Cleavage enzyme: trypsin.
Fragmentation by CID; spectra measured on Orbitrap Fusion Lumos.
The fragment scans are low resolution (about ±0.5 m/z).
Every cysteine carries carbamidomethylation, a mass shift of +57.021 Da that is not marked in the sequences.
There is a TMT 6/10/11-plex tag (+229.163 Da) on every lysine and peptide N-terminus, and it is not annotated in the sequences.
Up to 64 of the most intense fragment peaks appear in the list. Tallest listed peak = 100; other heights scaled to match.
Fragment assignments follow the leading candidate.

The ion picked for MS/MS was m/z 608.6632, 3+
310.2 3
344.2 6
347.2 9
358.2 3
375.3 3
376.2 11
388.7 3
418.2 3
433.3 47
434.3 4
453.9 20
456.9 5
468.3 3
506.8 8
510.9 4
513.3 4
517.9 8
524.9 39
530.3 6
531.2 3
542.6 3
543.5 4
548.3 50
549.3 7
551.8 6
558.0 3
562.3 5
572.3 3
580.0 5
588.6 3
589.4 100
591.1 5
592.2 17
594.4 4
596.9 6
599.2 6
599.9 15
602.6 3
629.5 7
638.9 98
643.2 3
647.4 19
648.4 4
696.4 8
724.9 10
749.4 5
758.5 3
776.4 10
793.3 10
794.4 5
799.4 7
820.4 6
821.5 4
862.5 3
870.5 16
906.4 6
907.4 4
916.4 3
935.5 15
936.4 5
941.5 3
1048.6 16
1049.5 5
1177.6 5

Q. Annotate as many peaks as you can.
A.
376.2 y(1)
433.3 y(2)
548.3 y(3)
647.4 y(4)
776.4 y(5)
388.7 y(5) 2+
749.4 b(4)
820.4 b(5)
935.5 b(6)
468.3 b(6) 2+
1048.6 b(7)
524.9 b(7) 2+
1177.6 b(8)
589.4 b(8) 2+
638.9 b(9) 2+
696.4 b(10) 2+
530.3 y(3)-H2O
629.5 y(4)-H2O
758.5 y(5)-H2O
434.3 y(2) isotope
531.2 y(3)-H2O isotope
549.3 y(3) isotope
648.4 y(4) isotope
936.4 b(6) isotope
1049.5 b(7) isotope

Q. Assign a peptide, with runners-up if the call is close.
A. ENYIADIEVDGK
Reliability: 99%
Could also be: nothing close

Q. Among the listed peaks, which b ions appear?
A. b4, b5, b6, b7, b8, b9 and b10.

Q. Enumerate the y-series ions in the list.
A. y1, y2, y3, y4 and y5.